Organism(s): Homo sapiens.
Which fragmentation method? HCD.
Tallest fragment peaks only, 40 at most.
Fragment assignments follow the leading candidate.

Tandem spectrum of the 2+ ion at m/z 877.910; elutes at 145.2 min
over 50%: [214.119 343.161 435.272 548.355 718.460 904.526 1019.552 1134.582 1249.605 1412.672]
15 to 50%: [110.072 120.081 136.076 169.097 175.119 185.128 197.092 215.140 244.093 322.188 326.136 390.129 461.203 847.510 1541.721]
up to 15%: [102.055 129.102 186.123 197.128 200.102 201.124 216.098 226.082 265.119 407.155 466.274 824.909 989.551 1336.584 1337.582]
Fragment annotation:
| m/z | ion |
|---|---|
| 175.119 | y1 |
| 322.188 | y2 |
| 435.272 | y3 |
| 548.355 | y4 |
| 718.460 | y6 |
| 847.510 | y7 |
| 904.526 | y8 |
| 1019.552 | y9 |
| 1134.582 | y10 |
| 1249.605 | y11 |
| 1412.672 | y12 |
| 1541.721 | y13 |
| 214.119 | b2 |
| 343.161 | b3 |
| 197.092 | b2-NH3 |
| 326.136 | b3-NH3 |
| 186.123 | a2 |
| 216.098 | int. NE-CO |
| 226.082 | int. NE-H2O |
| 244.093 | int. NE |
| 407.155 | int. NEY |
| 102.055 | immonium E |
| 120.081 | immonium F |
| 136.076 | immonium Y |
Sequence: VNEYDDN[Deamidated]GEGIILFR
Confidence in the match: fairly high, 90%
Could also be: none
Mods: deamidation on N7
Molecular formula: C77H115N19O28
Calculated monoisotopic mass: 1753.8159 Da
Protein match: Protein disulfide-isomerase A3 (PDIA3, P30101)
Position in protein: 193-207
Neutral mass: 1753.805 Da